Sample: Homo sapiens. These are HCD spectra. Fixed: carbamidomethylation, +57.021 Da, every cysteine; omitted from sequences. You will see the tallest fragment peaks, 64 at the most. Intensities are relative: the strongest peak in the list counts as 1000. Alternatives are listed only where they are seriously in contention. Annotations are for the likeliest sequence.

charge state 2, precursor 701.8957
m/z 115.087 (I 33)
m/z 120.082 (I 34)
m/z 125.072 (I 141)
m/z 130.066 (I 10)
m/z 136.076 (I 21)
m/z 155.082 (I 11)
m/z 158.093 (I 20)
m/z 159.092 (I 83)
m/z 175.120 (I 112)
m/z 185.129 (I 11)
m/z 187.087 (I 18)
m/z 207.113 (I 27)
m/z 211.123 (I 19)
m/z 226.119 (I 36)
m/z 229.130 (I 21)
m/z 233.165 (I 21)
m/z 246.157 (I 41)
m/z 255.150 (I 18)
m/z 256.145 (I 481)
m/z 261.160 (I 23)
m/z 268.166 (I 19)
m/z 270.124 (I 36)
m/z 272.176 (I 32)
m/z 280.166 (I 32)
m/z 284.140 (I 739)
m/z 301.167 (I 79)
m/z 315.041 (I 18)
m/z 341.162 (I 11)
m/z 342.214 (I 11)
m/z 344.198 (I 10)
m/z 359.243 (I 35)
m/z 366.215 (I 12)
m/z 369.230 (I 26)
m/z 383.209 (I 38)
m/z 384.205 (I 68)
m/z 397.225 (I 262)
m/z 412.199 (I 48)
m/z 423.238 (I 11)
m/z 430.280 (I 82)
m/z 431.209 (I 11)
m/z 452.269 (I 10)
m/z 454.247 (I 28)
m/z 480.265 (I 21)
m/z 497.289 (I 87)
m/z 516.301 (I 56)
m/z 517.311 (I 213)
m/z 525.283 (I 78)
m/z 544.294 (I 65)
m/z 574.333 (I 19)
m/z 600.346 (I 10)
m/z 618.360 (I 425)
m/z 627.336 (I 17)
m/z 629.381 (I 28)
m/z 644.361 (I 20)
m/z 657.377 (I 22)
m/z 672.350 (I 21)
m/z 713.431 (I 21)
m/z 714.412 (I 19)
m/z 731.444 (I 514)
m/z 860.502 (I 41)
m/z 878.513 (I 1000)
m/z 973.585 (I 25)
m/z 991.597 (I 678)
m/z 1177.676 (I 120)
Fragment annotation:
ion	m/z
imm F	120.082
y1-NH3	158.093
imm W	159.092
y1	175.120
int. AL	185.129
b3	226.119
y2-NH3	229.130
int. LF-CO	233.165
y2	246.157
int. PW-CO	256.145
int. LF	261.160
int. PW	284.140
y6-NH3^2+	301.167
y3-NH3	342.214
y3	359.243
a4	384.205
int. PWL	397.225
b4	412.199
y4	430.280
a5	497.289
y5	517.311
b5	525.283
int. PWLF	544.294
y6-H2O	600.346
y6	618.360
a6	644.361
int. PWLFL	657.377
b6	672.350
y7-H2O	713.431
y7-NH3	714.412
y7	731.444
y8-H2O	860.502
y8	878.513
y9-H2O	973.585
y9	991.597
y10	1177.676
Likeliest peptide: GAPWLFLTSALAR
How sure: confident
Other candidates: none close
Chemical formula: C67H103N17O16
Calculated monoisotopic mass: 1401.7769 Da
Mass error: -0.0 ppm
Protein match: Transmembrane protein 184A (TMEM184A, Q6ZMB5)
Residues: 44-56
Measured neutral mass: 1401.777 Da